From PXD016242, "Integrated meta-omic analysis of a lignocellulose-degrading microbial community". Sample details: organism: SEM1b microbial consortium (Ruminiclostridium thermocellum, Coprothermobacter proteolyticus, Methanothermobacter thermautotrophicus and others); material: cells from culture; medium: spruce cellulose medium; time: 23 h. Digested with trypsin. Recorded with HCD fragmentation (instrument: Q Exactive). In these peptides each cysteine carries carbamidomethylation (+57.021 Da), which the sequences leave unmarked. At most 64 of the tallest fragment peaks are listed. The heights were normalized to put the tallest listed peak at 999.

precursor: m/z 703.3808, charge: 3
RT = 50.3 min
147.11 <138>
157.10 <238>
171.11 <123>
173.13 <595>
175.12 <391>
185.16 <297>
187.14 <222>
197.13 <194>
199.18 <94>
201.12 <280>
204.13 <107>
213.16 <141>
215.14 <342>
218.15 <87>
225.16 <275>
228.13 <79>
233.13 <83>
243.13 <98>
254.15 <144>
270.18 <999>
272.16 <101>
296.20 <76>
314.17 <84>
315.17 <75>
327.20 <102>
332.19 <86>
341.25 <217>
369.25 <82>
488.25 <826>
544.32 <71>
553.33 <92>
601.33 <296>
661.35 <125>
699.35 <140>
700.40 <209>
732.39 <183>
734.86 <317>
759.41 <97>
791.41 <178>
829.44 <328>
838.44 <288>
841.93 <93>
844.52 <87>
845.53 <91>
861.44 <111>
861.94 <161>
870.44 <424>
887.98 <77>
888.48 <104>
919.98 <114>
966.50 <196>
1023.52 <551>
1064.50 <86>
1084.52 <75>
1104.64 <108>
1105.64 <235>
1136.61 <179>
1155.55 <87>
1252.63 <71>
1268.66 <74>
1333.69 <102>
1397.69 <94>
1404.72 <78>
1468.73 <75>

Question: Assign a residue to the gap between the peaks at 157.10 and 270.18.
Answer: A residue mass of 113.08, that of leucine or isoleucine (L/I), matches the observed gap of 113.08.

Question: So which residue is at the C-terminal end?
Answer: R, arginine.

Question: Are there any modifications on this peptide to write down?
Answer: Yes, this peptide carries oxidation on M10.

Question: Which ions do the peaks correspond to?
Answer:
157.10: b2
171.11: int. GL
175.12: y1
185.16: int. LV-CO
187.14: int. TI-CO
197.13: int. TI-H2O
213.16: int. LV
215.14: int. TI
254.15: int. GTI-H2O
270.18: b3
272.16: int. GTI
327.20: int. GLVG
341.25: a4
369.25: b4
488.25: y4
601.33: y5
699.35: y12^2
700.40: y6
734.86: y13^2
759.41: y14-CH4SO^2
791.41: y14^2
829.44: y7
838.44: y16-CH4SO^2
841.93: y15^2
861.44: y16-H2O^2
861.94: y16-NH3^2
870.44: y16^2
887.98: y17-CH4SO^2
888.48: y17-CH4SO^2 isotope
919.98: y17^2
966.50: y8
1023.52: y9
1136.61: y10
1333.69: y12-CH4SO
1397.69: y12
1404.72: y13-CH4SO
1468.73: y13

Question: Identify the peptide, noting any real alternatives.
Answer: {"VGLVGTIANM[Oxidation]IGHEVLPTDR": "high, 99%"}

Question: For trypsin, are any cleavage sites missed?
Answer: No site was missed.

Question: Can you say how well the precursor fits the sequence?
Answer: The deviation from the calculated m/z of 703.3771 is +5.2 ppm.